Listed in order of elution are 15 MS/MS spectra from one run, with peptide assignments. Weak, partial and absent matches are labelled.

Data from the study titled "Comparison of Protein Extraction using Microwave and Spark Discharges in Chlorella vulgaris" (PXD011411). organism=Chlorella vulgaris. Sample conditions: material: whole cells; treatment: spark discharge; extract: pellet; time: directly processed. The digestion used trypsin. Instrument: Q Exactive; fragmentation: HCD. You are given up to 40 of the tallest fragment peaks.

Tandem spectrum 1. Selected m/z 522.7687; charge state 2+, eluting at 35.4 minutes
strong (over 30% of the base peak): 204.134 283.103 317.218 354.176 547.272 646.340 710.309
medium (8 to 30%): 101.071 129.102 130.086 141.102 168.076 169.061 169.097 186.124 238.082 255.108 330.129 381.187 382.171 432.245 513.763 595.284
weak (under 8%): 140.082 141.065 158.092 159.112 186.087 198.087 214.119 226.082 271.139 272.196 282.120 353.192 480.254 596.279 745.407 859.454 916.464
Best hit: unidentified

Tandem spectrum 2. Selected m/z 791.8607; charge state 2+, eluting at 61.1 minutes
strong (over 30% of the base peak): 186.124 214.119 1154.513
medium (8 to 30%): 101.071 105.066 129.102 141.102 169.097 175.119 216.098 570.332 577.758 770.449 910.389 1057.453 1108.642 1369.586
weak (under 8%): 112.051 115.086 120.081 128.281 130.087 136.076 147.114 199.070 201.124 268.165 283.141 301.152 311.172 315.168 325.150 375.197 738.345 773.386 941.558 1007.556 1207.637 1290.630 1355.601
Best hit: NVSQPFGDM[+31.9898]TVAER (very likely)
PTMs: dioxidation on M9
Mass error: -1.6 ppm
Bond coverage: 8 of 13
Residues the ladder does not order: N1-V2, G7-D8, M9-V11, A12-E13
Peak annotations:
m/z 101.07: Q immonium
m/z 120.08: F immonium
m/z 175.12: y1
m/z 186.12: a2
m/z 201.12: int. TV
m/z 214.12: b2
m/z 216.10: int. SQ
m/z 283.14: b3-18
m/z 301.15: b3
m/z 315.17: int. VSQ
m/z 375.20: y3
m/z 577.76: y10^2
m/z 738.35: y6
m/z 910.39: y8
m/z 1057.45: y9
m/z 1154.51: y10
m/z 1369.59: y12

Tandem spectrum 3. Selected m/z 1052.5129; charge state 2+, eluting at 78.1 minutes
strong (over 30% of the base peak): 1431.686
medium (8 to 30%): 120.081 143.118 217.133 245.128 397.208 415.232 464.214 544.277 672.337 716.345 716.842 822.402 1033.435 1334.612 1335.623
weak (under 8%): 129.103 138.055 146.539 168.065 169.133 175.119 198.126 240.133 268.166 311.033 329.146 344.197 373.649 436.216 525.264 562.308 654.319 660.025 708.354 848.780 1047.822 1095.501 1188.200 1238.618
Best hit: FPVAEQPPAAASDNPYSSVR isolated at M+1 (near certain)
PTMs: none
Bond coverage: 10 of 19
Residues the ladder does not order: F1-P2, P8-A10, A11-D13, P15-V19
Peak annotations:
m/z 120.08: F immonium
m/z 175.12: y1
m/z 217.13: a2
m/z 240.13: int. PAA
m/z 245.13: b2
m/z 268.17: int. PVA
m/z 329.15: int. AEQ
m/z 344.20: b3
m/z 397.21: int. PVAE
m/z 415.23: b4
m/z 525.26: int. PVAEQ
m/z 544.28: b5
m/z 654.32: b6-18
m/z 672.34: b6
m/z 708.35: y6
m/z 716.35: y14^2
m/z 716.84: y14^2+i
m/z 822.40: y7
m/z 1095.50: y10
m/z 1334.61: y13
m/z 1335.62: y13+i
m/z 1431.69: y14

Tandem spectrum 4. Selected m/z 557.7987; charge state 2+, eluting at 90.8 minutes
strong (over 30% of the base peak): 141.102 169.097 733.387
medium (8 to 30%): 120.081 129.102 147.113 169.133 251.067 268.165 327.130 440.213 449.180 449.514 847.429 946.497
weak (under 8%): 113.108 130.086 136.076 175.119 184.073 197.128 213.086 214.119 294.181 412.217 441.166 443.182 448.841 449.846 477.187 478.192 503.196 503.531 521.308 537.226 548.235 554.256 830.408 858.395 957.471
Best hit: [+26.0157]-AAVNPDNLFK (very likely)
PTMs: an acetaldehyde adduct on the N-terminus
Mass error: +0.9 ppm
Bond coverage: 6 of 9
Residues the ladder does not order: A1-A2, P5-D6, N7-L8
Peak annotations:
m/z 120.08: F immonium
m/z 129.10: y1-18
m/z 130.09: y1-17
m/z 141.10: a2
m/z 147.11: y1
m/z 169.10: b2
m/z 213.09: int. PD
m/z 214.12: int. VN
m/z 268.17: b3
m/z 294.18: y2
m/z 327.13: int. NPD
m/z 440.21: int. PDNL
m/z 521.31: y4
m/z 733.39: y6
m/z 830.41: y7-17
m/z 847.43: y7
m/z 946.50: y8

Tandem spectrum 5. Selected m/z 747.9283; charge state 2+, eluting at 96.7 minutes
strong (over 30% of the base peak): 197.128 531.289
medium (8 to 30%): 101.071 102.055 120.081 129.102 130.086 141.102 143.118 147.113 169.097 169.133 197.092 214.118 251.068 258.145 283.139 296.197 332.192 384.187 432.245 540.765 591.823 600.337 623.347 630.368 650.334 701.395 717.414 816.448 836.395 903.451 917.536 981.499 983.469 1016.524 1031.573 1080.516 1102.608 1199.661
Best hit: [+26.0157]-LGVPANTVSVVGVEK (very likely)
PTMs: an acetaldehyde adduct on the N-terminus
Mass error: -2.2 ppm
Bond coverage: 8 of 14
Residues the ladder does not order: L1-G2, T7-V8, S9-V11, G12-E14
Peak annotations:
m/z 102.06: E immonium
m/z 129.10: y1-18
m/z 130.09: y1-17
m/z 141.10: int. PA-28
m/z 147.11: y1
m/z 169.10: int. PA
m/z 169.13: a2
m/z 197.13: b2
m/z 258.15: y2-18
m/z 283.14: int. PAN
m/z 296.20: b3
m/z 384.19: int. PANT
m/z 432.25: y4
m/z 591.82: y12-17^2
m/z 600.34: y12^2
m/z 717.41: y7
m/z 917.54: y9
m/z 1031.57: y10
m/z 1102.61: y11
m/z 1199.66: y12

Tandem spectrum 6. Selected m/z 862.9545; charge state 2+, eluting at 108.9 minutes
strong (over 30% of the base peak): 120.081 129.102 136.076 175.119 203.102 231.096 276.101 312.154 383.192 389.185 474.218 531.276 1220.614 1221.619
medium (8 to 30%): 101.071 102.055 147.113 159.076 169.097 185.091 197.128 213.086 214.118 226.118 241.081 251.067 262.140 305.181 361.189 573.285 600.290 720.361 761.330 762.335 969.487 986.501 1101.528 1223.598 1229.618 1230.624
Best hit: [+26.0157]-IGDAIKDAVEGVPEGTK (very likely)
PTMs: an acetaldehyde adduct on the N-terminus
Mass error: -2.8 ppm
Bond coverage: 9 of 16
Residues the ladder does not order: I1-G2, A8-V12, P13-E14, G15-T16
Peak annotations:
m/z 102.06: E immonium
m/z 129.10: y1-18
m/z 147.11: y1
m/z 197.13: b2
m/z 305.18: y3
m/z 312.15: b3
m/z 383.19: b4
m/z 531.28: y5
m/z 969.49: y10-17
m/z 986.50: y10
m/z 1101.53: y11
m/z 1229.62: y12
m/z 1230.62: y12+i

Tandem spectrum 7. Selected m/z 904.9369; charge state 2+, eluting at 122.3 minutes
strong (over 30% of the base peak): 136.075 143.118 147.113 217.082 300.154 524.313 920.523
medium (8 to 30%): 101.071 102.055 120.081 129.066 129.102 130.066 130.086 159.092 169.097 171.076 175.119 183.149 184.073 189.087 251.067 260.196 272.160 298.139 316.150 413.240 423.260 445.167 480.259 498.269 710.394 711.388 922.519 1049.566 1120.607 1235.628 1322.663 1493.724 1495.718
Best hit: TDVNGSN[+0.9840]AEPLWTYLK (near certain)
PTMs: deamidation on N7
Mass error: -2.0 ppm
Bond coverage: 12 of 15
Residues the ladder does not order: T1-D2, N4-G5, P10-L11
Peak annotations:
m/z 102.06: E immonium
m/z 129.10: y1-18
m/z 130.09: y1-17
m/z 136.08: Y immonium
m/z 147.11: y1
m/z 159.09: W immonium
m/z 189.09: a2
m/z 217.08: b2
m/z 260.20: y2
m/z 298.14: b3-18
m/z 316.15: b3
m/z 423.26: y3
m/z 498.27: int. PLWT
m/z 524.31: y4
m/z 710.39: y5
m/z 920.52: y7
m/z 1049.57: y8
m/z 1120.61: y9
m/z 1235.63: y10
m/z 1322.66: y11
m/z 1493.72: y13

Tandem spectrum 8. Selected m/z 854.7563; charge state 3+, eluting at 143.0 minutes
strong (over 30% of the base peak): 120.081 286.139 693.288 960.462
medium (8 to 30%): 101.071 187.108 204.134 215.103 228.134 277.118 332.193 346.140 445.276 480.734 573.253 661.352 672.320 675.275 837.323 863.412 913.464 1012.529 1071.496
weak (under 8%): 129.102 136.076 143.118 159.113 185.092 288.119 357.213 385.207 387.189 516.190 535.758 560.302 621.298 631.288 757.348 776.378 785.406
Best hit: no confident match

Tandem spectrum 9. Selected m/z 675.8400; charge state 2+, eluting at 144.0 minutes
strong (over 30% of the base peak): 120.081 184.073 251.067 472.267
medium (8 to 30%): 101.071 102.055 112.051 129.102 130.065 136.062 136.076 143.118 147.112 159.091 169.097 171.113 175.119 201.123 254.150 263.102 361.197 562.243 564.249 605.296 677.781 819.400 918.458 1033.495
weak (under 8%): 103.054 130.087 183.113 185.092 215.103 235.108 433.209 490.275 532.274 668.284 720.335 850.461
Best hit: GLFDVVDDW[+15.9949]LR (likely)
Peak annotations:
m/z 120.08: F immonium
m/z 143.12: a2
m/z 159.09: W immonium
m/z 171.11: b2
m/z 175.12: y1
m/z 433.21: b4
m/z 472.27: y3-18
m/z 490.28: y3
m/z 532.27: b5
m/z 605.30: y4
m/z 720.34: y5
m/z 819.40: y6
m/z 918.46: y7
m/z 1033.50: y8

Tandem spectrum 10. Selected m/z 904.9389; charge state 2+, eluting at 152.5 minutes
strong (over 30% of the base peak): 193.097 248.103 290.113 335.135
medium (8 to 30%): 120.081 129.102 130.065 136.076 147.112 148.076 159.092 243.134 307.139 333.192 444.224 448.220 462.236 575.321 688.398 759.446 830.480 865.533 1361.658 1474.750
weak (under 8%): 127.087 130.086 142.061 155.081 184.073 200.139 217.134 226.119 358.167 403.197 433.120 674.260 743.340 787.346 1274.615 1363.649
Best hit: [+57.0215]-YNISDDDVAALLEWK (likely)
Peak annotations:
m/z 129.10: y1-18
m/z 130.09: y1-17
m/z 136.08: Y immonium
m/z 147.11: y1
m/z 159.09: W immonium
m/z 193.10: a1
m/z 243.13: int. LE
m/z 307.14: a2
m/z 333.19: y2
m/z 335.14: b2
m/z 433.12: int. SDDD
m/z 444.22: y3-18
m/z 448.22: b3
m/z 462.24: y3
m/z 575.32: y4
m/z 688.40: y5
m/z 759.45: y6
m/z 830.48: y7
m/z 1274.62: y11
m/z 1361.66: y12
m/z 1474.75: y13

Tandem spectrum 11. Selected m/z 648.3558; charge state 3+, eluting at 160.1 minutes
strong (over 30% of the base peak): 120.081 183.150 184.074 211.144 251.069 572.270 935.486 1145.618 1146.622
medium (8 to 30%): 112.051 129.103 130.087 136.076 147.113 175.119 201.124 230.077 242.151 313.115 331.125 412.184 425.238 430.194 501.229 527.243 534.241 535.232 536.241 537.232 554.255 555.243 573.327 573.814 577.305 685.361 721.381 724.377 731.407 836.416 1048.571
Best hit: [+57.0215]-GDTVAALLPLVDNFELAK (likely); alternatively GD[+57.0215]TVAALLPLVDNFELAK (long shot)
Peak annotations for the first candidate:
m/z 120.08: F immonium
m/z 129.10: y1-18
m/z 130.09: y1-17
m/z 147.11: y1
m/z 183.15: int. LP-28
m/z 201.12: y2-17
m/z 211.14: int. LP
m/z 230.08: b2
m/z 242.15: int. VAA
m/z 313.12: b3-18
m/z 331.13: b3
m/z 412.18: b4-18
m/z 425.24: int. PLVD
m/z 430.19: b4
m/z 501.23: b5
m/z 554.26: b6-18
m/z 572.27: b6
m/z 685.36: b7
m/z 836.42: y7
m/z 935.49: y8
m/z 1048.57: y9
m/z 1145.62: y10
m/z 1146.62: y10+i

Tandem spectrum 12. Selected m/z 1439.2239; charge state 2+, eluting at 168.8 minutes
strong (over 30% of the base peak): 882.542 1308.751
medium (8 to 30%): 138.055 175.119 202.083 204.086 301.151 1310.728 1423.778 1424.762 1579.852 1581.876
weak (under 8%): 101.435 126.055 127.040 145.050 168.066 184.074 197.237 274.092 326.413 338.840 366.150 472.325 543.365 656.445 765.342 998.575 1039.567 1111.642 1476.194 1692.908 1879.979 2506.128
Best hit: SNVVDGFDYGELGVDPTLDPELALALR isolated at M+2 (very likely)
PTMs: none
Bond coverage: 9 of 26
Residues the ladder does not order: S1-N2, V4-V14, P16-D19, P20-E21, L24-L26
Peak annotations:
m/z 175.12: y1
m/z 184.07: b2-18
m/z 202.08: b2
m/z 301.15: b3
m/z 472.33: y4
m/z 543.37: y5
m/z 656.45: y6
m/z 882.54: y8
m/z 1308.75: y12
m/z 1423.78: y13

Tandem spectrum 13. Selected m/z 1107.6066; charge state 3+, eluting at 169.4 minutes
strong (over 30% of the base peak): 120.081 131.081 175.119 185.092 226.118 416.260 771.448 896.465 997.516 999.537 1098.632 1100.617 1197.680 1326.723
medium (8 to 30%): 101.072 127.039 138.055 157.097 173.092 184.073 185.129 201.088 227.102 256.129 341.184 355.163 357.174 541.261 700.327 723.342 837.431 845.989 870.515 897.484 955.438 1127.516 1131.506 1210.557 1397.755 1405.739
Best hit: AEPPSLSTLTPAAITATQTAAEVVEVNAAVAAVR isolated at M+1 (very likely)
PTMs: none
Bond coverage: 11 of 33
Residues the ladder does not order: A1-E2, P3-L9, P11-A20, V24-E25, N27-V30, A31-V33
Peak annotations:
m/z 101.07: Q immonium
m/z 157.10: int. PS-28
m/z 173.09: a2
m/z 175.12: y1
m/z 185.09: int. PS
m/z 185.13: int. AI
m/z 201.09: b2
m/z 227.10: int. EP
m/z 416.26: y4
m/z 771.45: y8
m/z 870.52: y9
m/z 896.47: b9
m/z 997.52: b10
m/z 1098.63: y11
m/z 1197.68: y12
m/z 1326.72: y13
m/z 1397.76: y14

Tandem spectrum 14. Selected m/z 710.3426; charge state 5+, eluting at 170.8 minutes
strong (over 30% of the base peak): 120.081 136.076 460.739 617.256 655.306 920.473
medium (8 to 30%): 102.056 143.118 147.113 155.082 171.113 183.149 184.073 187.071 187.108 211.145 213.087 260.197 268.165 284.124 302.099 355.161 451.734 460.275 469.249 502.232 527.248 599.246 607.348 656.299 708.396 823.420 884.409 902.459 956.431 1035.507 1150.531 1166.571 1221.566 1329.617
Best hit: VSGGPAGEVSDPLYPGEAFDPLGLADDPDTFAELK isolated at M+1 (very likely)
PTMs: none
Bond coverage: 16 of 34
Residues the ladder does not order: V1-S2, G3-A6, G7-E8, V9-D11, P12-L13, P15-L24, A32-E33
Peak annotations:
m/z 102.06: E immonium
m/z 120.08: F immonium
m/z 136.08: Y immonium
m/z 143.12: int. LG-28
m/z 147.11: y1
m/z 155.08: int. GP
m/z 171.11: int. LG
m/z 183.15: int. PL-28
m/z 187.07: int. GE
m/z 187.11: b2
m/z 211.15: int. PL
m/z 213.09: int. DP
m/z 260.20: y2
m/z 268.17: int. PLG
m/z 284.12: int. PGE
m/z 302.10: int. ADD
m/z 355.16: int. PAGE
m/z 451.73: y8-18^2
m/z 460.28: y4
m/z 460.74: y8^2
m/z 469.25: b6
m/z 502.23: int. PGEAF
m/z 607.35: y5
m/z 617.26: int. PGEAFD
m/z 655.31: b8
m/z 708.40: y6
m/z 823.42: y7
m/z 902.46: y8-18
m/z 920.47: y8
m/z 956.43: b11
m/z 1035.51: y9
m/z 1150.53: y10
m/z 1166.57: b13
m/z 1221.57: y11
m/z 1329.62: b14

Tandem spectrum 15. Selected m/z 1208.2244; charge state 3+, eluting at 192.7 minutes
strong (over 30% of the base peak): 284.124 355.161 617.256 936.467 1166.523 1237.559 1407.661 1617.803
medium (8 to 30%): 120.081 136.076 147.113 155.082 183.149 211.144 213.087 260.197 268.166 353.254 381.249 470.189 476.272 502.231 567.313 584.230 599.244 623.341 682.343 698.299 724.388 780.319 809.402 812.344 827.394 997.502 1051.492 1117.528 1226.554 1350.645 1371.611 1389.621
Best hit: VN[+0.9840]GGPAGEDLDSLYPGEAFDPLGLADDPDTFSELK (likely)
Peak annotations:
m/z 120.08: F immonium
m/z 136.08: Y immonium
m/z 147.11: y1
m/z 155.08: int. GP
m/z 183.15: int. PL-28
m/z 211.14: int. PL
m/z 213.09: int. DP
m/z 260.20: y2
m/z 268.17: int. PLG
m/z 284.12: int. PGE
m/z 355.16: int. PAGE
m/z 381.25: int. PLGL
m/z 470.19: int. PAGED
m/z 476.27: y4
m/z 502.23: int. PGEAF
m/z 567.31: int. PLGLAD
m/z 617.26: int. PGEAFD
m/z 623.34: y5
m/z 724.39: y6
m/z 780.32: b9-18
m/z 809.40: y15^2
m/z 936.47: y8
m/z 1051.49: y9
m/z 1117.53: y21^2
m/z 1166.52: y10
m/z 1226.55: b13
m/z 1237.56: y11
m/z 1350.65: y12
m/z 1371.61: b14-18
m/z 1389.62: b14
m/z 1407.66: y13
m/z 1617.80: y15